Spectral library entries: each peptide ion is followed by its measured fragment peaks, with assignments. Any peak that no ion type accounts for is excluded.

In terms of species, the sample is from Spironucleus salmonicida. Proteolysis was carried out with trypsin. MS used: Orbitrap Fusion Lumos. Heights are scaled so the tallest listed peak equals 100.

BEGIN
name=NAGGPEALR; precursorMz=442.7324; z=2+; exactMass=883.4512
mz|relative abundance|Annotation
158.092|25|a2
169.060|2|b2-NH3
175.119|7|y1
186.087|17|b2
226.081|2|b3-NH3
243.109|2|b3
288.202|3|y2
293.170|18|y5^2+
321.683|2|y6^2+
359.239|13|y3
470.270|2|y4-H2O
488.282|7|y4
585.335|18|y5
642.354|24|y6
699.376|100|y7
770.415|8|y8
END
Probability correct: 0.99

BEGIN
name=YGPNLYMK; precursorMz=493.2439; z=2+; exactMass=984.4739
mz|relative abundance|Annotation
129.102|8|y1-H2O
130.086|9|y1-NH3
136.075|100|imm(Y)
147.112|16|y1
193.096|13|a2
200.138|2|int NL-CO
212.101|13|int PN
221.091|11|b2
228.133|4|int NL
269.123|5|int GPN
277.153|1|int LY
278.152|13|y2
325.186|18|int PNL
374.686|7|y6-NH3^2+
382.206|7|int GPNL
383.200|41|y6^2+
391.195|5|int NLY
411.710|4|y7^2+
441.215|22|y3
488.247|13|int PNLY
517.275|9|a5
528.242|5|b5-NH3
545.270|7|b5
554.299|15|y4
619.288|1|int PNLYM
651.315|2|y5-NH3
668.340|27|y5
765.392|34|y6
822.414|51|y7
END
Probability correct: 0.99